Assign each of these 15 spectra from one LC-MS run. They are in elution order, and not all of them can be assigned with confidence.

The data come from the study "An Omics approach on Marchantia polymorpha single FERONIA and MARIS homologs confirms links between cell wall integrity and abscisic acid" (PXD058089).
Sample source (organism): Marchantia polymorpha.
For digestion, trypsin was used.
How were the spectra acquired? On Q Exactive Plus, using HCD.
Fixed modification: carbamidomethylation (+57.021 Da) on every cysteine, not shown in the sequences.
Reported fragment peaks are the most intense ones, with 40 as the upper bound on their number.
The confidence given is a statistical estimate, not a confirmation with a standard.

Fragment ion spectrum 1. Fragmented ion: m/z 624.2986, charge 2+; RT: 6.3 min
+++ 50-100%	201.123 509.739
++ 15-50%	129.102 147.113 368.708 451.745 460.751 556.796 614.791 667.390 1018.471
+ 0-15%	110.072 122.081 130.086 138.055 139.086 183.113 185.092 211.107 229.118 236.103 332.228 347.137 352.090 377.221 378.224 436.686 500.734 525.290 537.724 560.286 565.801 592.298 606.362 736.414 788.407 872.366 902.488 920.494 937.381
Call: AM(ox)QQLTHQM(ox)K
Match confidence: low
Measured neutral mass: 1246.583 Da
Interpreted peaks: 110.07 = Imm-H, 129.10 = y1-H2O, 130.09 = y1-NH3, 147.11 = y1, 347.14 = b3, 592.30 = precursor-CH4SO++

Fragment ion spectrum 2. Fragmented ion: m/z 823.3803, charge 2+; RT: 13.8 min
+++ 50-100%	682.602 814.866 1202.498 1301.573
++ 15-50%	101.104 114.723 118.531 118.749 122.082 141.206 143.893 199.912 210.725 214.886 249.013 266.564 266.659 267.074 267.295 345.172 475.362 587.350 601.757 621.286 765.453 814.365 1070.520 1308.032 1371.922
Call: GTSVVSGQDGHGGTGSSR
Match confidence: low
Measured neutral mass: 1644.746 Da
Interpreted peaks: 345.17 = b4, 601.76 = y13++, 621.29 = y7, 814.37 = precursor-H2O++, 814.87 = precursor-NH3++, 1202.50 = y13, 1301.57 = y14

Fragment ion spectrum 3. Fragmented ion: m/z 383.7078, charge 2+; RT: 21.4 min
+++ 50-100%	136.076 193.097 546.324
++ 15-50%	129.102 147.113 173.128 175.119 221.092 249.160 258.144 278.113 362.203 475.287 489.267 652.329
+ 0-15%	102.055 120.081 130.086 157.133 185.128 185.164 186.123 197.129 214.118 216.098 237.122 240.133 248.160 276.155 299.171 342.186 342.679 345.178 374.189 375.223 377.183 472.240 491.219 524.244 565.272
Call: GYAINTK
Match confidence: very high
Precursor mass error: -1.4 ppm
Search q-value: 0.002
Measured neutral mass: 765.401 Da
Interpreted peaks: 129.10 = y1-H2O, 130.09 = y1-NH3, 136.08 = Imm-Y, 147.11 = y1, 157.13 = internal AI-CO, 185.13 = internal AI, 193.10 = a2, 216.10 = internal NT, 221.09 = b2, 248.16 = y2, 299.17 = internal AIN, 345.18 = y3-NH3, 362.20 = y3, 475.29 = y4, 546.32 = y5

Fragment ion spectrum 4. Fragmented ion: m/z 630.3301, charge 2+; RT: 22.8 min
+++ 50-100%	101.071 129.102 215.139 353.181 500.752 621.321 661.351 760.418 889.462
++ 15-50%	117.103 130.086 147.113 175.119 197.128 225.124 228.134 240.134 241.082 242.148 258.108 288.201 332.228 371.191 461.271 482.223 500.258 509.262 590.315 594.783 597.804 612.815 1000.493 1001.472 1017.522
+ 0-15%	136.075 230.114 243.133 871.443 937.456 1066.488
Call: ELQEVAEEGKK
Match confidence: very high
Precursor mass error: +4.1 ppm
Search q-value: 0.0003
Species: Marchantia polymorpha
Measured neutral mass: 1258.646 Da
Interpreted peaks: 101.07 = Imm-Q, 129.10 = y1-H2O, 130.09 = y1-NH3, 147.11 = y1, 215.14 = a2, 225.12 = b2-H2O, 230.11 = internal QE-CO, 242.15 = internal LQ, 243.13 = b2, 258.11 = internal QE, 332.23 = y3, 353.18 = b3-H2O, 371.19 = b3, 461.27 = y4, 482.22 = b4-H2O, 500.26 = y9-H2O++, 500.75 = y9-NH3++, 509.26 = y9++, 590.32 = y5, 621.32 = precursor-H2O++, 661.35 = y6, 760.42 = y7, 871.44 = y8-H2O, 889.46 = y8, 1000.49 = y9-NH3, 1017.52 = y9

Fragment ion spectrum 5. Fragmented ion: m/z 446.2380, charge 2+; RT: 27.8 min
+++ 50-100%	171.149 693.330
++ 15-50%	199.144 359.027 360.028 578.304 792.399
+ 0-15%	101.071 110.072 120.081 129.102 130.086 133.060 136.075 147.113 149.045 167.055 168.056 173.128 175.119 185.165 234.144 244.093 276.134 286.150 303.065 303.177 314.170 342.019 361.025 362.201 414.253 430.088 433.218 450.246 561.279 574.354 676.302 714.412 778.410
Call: VVDQFQR
Match confidence: very high
Precursor mass error: +0.5 ppm
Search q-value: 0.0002
Measured neutral mass: 890.461 Da
Interpreted peaks: 101.07 = Imm-Q, 120.08 = Imm-F, 171.15 = a2, 175.12 = y1, 199.14 = b2, 244.09 = internal DQ, 276.13 = internal QF, 286.15 = y2-NH3, 303.18 = y2, 314.17 = b3, 433.22 = y3-NH3, 450.25 = y3, 561.28 = y4-NH3, 578.30 = y4, 676.30 = y5-NH3, 693.33 = y5, 792.40 = y6

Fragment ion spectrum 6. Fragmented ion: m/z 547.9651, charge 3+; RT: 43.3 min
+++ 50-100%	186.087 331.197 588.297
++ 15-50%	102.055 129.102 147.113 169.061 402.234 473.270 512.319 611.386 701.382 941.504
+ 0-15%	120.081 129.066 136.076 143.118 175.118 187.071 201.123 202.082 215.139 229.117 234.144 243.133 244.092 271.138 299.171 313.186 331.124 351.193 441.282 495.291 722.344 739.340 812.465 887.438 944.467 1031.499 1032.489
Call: KLAQAVSGGELDAAPSK
Match confidence: very high
Precursor mass error: +0.1 ppm
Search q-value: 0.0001
Species: Marchantia polymorpha
Measured neutral mass: 1640.873 Da
Interpreted peaks: 102.06 = Imm-E, 129.10 = y1-H2O, 147.11 = y1, 169.06 = internal GE-H2O, 187.07 = internal GE, 201.12 = internal LD-CO, 202.08 = internal SGG, 215.14 = internal EL-CO, 229.12 = internal LD, 234.14 = y2, 243.13 = internal EL, 244.09 = internal GGE, 271.14 = internal AQA, 299.17 = internal QAV, 313.19 = y3-H2O, 331.12 = internal SGGE, 331.20 = y3, 351.19 = y7++, 402.23 = y4, 441.28 = b4, 473.27 = y5, 495.29 = b5-NH3, 512.32 = b5, 588.30 = y6, 611.39 = b6, 701.38 = y7, 812.47 = b9, 887.44 = y9, 941.50 = b10, 944.47 = y10, 1031.50 = y11

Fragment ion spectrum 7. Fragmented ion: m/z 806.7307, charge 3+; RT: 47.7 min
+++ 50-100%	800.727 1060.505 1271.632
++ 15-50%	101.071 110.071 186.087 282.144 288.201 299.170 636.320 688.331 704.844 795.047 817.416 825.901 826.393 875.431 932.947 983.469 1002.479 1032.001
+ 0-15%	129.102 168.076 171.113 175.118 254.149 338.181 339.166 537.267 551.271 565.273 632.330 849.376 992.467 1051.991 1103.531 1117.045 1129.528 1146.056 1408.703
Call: QGLGPTDVNQHPATNAGQQSEIR
Match confidence: very high
Precursor mass error: +0.8 ppm
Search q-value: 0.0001
Species: Marchantia polymorpha
Measured neutral mass: 2417.170 Da
Interpreted peaks: 101.07 = a1, 110.07 = Imm-H, 168.08 = b2-H2O, 171.11 = internal GL, 175.12 = y1, 186.09 = b2, 282.14 = b3-NH3, 288.20 = y2, 299.17 = b3, 338.18 = b4-H2O, 339.17 = b4-NH3, 537.27 = b6-NH3, 565.27 = b11-H2O++, 632.33 = y5, 636.32 = y12++, 704.84 = y13++, 800.73 = precursor-H2O+++, 817.42 = y7, 825.90 = y15++, 875.43 = y16++, 932.95 = y17++, 983.47 = y18++, 992.47 = b10-H2O, 1002.48 = y9, 1032.00 = y19++, 1051.99 = y20-NH3++, 1060.51 = y20++, 1103.53 = y10, 1117.05 = y21++, 1129.53 = b11-H2O, 1271.63 = y12, 1408.70 = y13

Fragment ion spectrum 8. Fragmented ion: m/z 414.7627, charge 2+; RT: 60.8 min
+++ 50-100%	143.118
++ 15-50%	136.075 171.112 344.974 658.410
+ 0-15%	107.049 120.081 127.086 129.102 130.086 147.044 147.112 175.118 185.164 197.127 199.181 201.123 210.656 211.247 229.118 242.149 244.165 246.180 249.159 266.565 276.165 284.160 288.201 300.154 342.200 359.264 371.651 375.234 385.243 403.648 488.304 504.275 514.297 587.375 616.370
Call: GLAVELVK
Match confidence: very high
Precursor mass error: -1.0 ppm
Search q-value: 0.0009
Species: Marchantia polymorpha
Measured neutral mass: 827.511 Da
Interpreted peaks: 129.10 = y1-H2O, 130.09 = y1-NH3, 143.12 = a2, 147.11 = y1, 171.11 = b2, 201.12 = internal VE-CO, 229.12 = internal VE, 242.15 = b3, 246.18 = y2, 300.15 = internal AVE, 342.20 = internal VEL, 359.26 = y3, 488.30 = y4, 587.38 = y5, 658.41 = y6

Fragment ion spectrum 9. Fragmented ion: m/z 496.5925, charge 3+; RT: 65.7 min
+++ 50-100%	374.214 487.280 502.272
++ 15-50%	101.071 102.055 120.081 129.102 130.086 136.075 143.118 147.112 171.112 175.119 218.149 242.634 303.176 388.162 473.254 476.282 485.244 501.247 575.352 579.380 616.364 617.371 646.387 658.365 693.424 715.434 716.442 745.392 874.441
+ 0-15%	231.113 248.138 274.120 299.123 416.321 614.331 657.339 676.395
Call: ICNLIESGVQAGAR
Match confidence: very high
Precursor mass error: -0.4 ppm
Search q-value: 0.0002
Measured neutral mass: 1486.756 Da
Interpreted peaks: 101.07 = Imm-Q, 102.06 = Imm-E, 175.12 = y1, 274.12 = b2, 303.18 = y3, 374.21 = y4, 388.16 = b3, 473.25 = a4, 485.24 = y5-NH3, 501.25 = b4, 502.27 = y5, 614.33 = b5, 658.37 = y7, 745.39 = y8, 874.44 = y9

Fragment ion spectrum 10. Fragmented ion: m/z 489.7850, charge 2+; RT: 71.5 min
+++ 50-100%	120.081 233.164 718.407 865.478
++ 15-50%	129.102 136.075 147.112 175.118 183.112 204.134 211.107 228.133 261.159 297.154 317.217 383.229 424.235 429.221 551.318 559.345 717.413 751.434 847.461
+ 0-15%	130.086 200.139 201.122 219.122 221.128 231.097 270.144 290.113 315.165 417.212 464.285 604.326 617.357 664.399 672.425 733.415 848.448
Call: LNSISFLGK
Match confidence: very high
Precursor mass error: +0.9 ppm
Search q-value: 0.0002
Species: Marchantia polymorpha
Measured neutral mass: 977.555 Da
Interpreted peaks: 120.08 = Imm-F, 129.10 = y1-H2O, 130.09 = y1-NH3, 147.11 = y1, 183.11 = internal SI-H2O, 200.14 = a2, 201.12 = internal SI, 204.13 = y2, 211.11 = b2-NH3, 228.13 = b2, 233.16 = internal FL-CO, 261.16 = internal FL, 297.15 = b3-H2O, 315.17 = b3, 317.22 = y3, 424.24 = y8-H2O++, 464.29 = y4, 551.32 = y5, 664.40 = y6, 733.42 = y7-H2O, 751.43 = y7, 847.46 = y8-H2O, 848.45 = y8-NH3, 865.48 = y8

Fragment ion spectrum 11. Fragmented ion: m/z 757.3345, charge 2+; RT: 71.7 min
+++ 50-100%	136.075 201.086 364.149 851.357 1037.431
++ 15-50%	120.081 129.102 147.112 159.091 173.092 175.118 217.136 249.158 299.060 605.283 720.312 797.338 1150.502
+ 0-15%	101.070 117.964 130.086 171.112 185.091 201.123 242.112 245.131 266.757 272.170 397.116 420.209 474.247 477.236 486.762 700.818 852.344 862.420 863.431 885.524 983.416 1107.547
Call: AEYIWMDGQEGSK
Match confidence: very high
Precursor mass error: -0.7 ppm
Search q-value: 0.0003
Measured neutral mass: 1512.654 Da
Interpreted peaks: 101.07 = Imm-Q, 129.10 = y1-H2O, 130.09 = y1-NH3, 136.08 = Imm-Y, 147.11 = y1, 159.09 = Imm-W, 173.09 = a2, 201.09 = b2, 364.15 = b3, 420.21 = y4, 477.24 = b4, 605.28 = y6, 720.31 = y7, 851.36 = y8, 1037.43 = y9, 1150.50 = y10

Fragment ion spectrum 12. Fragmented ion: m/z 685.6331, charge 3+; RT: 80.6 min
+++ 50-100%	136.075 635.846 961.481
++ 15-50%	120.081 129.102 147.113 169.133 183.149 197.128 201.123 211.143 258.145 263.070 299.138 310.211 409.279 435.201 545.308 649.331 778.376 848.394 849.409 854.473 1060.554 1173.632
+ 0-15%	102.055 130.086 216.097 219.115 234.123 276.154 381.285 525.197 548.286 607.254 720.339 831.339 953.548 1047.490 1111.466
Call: YYGGNEFIDM(ox)AETLCQK
Match confidence: very high
Precursor mass error: +0.7 ppm
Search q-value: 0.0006
Species: Marchantia polymorpha
Measured neutral mass: 2053.877 Da
Interpreted peaks: 102.06 = Imm-E, 120.08 = Imm-F, 129.10 = y1-H2O, 130.09 = y1-NH3, 136.08 = Imm-Y, 147.11 = y1, 258.15 = y2-NH3, 263.07 = internal DM(ox), 299.14 = a2, 435.20 = y3, 548.29 = y4, 649.33 = y5, 778.38 = y6, 849.41 = y7, 1111.47 = y9

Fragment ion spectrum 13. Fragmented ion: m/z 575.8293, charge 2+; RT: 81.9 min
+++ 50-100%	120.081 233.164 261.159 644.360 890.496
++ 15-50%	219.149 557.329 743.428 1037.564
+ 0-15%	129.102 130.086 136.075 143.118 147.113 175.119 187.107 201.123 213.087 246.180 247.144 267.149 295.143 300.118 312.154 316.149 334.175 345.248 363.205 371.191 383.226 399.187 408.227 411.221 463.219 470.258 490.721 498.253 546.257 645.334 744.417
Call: IFFVSPDVVK
Match confidence: very high
Precursor mass error: +0.6 ppm
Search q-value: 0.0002
Species: Marchantia polymorpha
Measured neutral mass: 1149.644 Da
Interpreted peaks: 120.08 = Imm-F, 129.10 = y1-H2O, 130.09 = y1-NH3, 147.11 = y1, 187.11 = internal VS, 213.09 = internal PD, 219.15 = internal FV-CO, 233.16 = a2, 246.18 = y2, 247.14 = internal FV, 261.16 = b2, 267.15 = internal FF-CO, 295.14 = internal FF, 300.12 = internal SPD, 312.15 = internal PDV, 334.18 = internal FVS, 345.25 = y3, 399.19 = internal VSPD, 408.23 = b3, 411.22 = internal PDVV, 557.33 = y5, 644.36 = y6, 743.43 = y7, 890.50 = y8, 1037.56 = y9

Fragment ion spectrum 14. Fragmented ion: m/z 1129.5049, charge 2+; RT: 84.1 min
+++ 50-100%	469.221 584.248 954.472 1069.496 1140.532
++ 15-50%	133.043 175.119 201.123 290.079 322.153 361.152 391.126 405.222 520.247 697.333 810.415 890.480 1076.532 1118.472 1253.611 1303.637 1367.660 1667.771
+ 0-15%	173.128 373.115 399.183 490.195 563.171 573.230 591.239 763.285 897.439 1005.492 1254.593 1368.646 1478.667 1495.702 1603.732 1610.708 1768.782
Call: SLCETGDQNIADGSLLDFM(ox)R
Match confidence: very high
Precursor mass error: -1.7 ppm
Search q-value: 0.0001
Species: Marchantia polymorpha
Measured neutral mass: 2256.995 Da
Interpreted peaks: 133.04 = Imm-C(cam), 173.13 = a2, 175.12 = y1, 201.12 = b2, 290.08 = internal CE, 322.15 = y2, 361.15 = b3, 373.12 = internal CET-H2O, 391.13 = internal CET, 405.22 = y3-CH4SO, 469.22 = y3, 490.20 = b4, 520.25 = y4-CH4SO, 573.23 = b5-H2O, 584.25 = y4, 591.24 = b5, 697.33 = y5, 763.29 = b7, 810.42 = y6, 897.44 = y7, 954.47 = y8, 1005.49 = y9-CH4SO, 1069.50 = y9, 1076.53 = y10-CH4SO, 1118.47 = b10, 1140.53 = y10, 1253.61 = y11, 1367.66 = y12, 1495.70 = y13, 1667.77 = y15

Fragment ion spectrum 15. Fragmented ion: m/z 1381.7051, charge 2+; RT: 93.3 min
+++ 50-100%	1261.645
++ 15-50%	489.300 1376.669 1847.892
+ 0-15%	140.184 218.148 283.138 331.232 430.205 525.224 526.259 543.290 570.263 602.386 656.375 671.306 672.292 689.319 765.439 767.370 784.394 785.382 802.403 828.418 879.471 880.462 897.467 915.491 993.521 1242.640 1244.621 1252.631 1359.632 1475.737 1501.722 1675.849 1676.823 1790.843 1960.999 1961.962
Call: TSAPANFILGDSLVDPGNNNYIGTLAK
Match confidence: very high
Precursor mass error: +1.2 ppm
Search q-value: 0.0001
Measured neutral mass: 2761.396 Da
Interpreted peaks: 218.15 = y2, 283.14 = internal PAN, 331.23 = y3, 430.21 = internal PANF, 489.30 = y5, 525.22 = b6-NH3, 543.29 = internal PANFI, 602.39 = y6, 656.38 = internal PANFIL, 671.31 = b7-H2O, 672.29 = b7-NH3, 689.32 = b7, 765.44 = y7, 784.39 = b8-H2O, 785.38 = b8-NH3, 802.40 = b8, 897.47 = b9-H2O, 915.49 = b9, 993.52 = y9, 1244.62 = y12-NH3, 1261.65 = y12, 1359.63 = y13-NH3, 1376.67 = y13, 1475.74 = y14, 1675.85 = y16, 1847.89 = y18, 1961.00 = y19